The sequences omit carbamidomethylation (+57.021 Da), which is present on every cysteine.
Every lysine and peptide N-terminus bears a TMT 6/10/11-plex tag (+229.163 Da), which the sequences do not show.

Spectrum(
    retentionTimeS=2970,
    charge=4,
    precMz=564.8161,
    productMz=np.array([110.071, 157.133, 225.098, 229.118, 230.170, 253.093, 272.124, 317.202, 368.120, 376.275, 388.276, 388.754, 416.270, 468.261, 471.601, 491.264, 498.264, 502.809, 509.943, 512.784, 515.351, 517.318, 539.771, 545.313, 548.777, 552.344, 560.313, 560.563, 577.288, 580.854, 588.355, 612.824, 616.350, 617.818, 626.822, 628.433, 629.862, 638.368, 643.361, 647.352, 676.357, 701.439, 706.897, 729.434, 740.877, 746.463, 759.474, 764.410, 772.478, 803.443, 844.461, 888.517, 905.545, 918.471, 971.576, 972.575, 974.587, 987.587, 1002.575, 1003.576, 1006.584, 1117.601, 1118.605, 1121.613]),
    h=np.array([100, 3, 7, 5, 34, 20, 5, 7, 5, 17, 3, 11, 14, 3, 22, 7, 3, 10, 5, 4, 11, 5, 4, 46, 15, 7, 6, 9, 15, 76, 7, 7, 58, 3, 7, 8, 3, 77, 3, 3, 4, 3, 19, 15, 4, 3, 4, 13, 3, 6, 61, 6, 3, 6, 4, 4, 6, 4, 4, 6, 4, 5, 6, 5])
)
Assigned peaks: [(376.275, "y1 +K"), (388.754, "y4++ +MIR"), (905.545, "y5 +E"), (502.809, "y6++ +V"), (552.344, "y7++ +V"), (580.854, "y8++ +G"), (638.368, "y9++ +D"), (706.897, "y10++ +H"), (471.601, "y10+++"), (764.410, "y11++ +D"), (509.943, "y11+++"), (647.352, "y15+++"), (317.202, "b1 +S"), (416.270, "b2 +V"), (545.313, "b3 +E"), (616.350, "b4 +A"), (729.434, "b5 +L"), (844.461, "b6 +D"), (491.264, "b7++ +H"), (548.777, "b8++ +D"), (577.288, "b9++ +G"), (626.822, "b10++ +V"), (676.357, "b11++ +V"), (740.877, "b12++ +E"), (515.351, "y2-NH3"), (628.433, "y3-NH3"), (759.474, "y4-NH3"), (888.517, "y5-NH3"), (987.587, "y6-NH3"), (539.771, "b8-H2O++"), (617.818, "b10-H2O++"), (388.276, "a2"), (517.318, "a3"), (588.355, "a4"), (701.439, "a5"), (560.313, "p-H2O++++"), (560.563, "p-NH3++++"), (225.098, "DH-CO internal"), (229.118, "VE internal"), (253.093, "DH internal"), (272.124, "DGV internal"), (368.120, "DHD internal"), (110.071, "imm(H)"), (230.170, "tag ion")]
Candidate sequences:
1. SVEALDHDGVVEMIRK - 0.99
PTMs: only the fixed ones
Chemical formula: C92[13C]8H168N24[15N]2O30S
Calculated mass: 2255.2349 Da
Error: +0.2 ppm
Bonds covered: 13 of 15
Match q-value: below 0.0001
Neutral mass: 2255.235 Da

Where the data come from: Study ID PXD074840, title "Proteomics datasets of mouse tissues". Sampled organism(s): Mus musculus. Sample details: strain: C57BL/6N; sex: male and female mixed in TMT set. Cleavage enzyme: trypsin. Measured on Orbitrap Exploris 240 (HCD).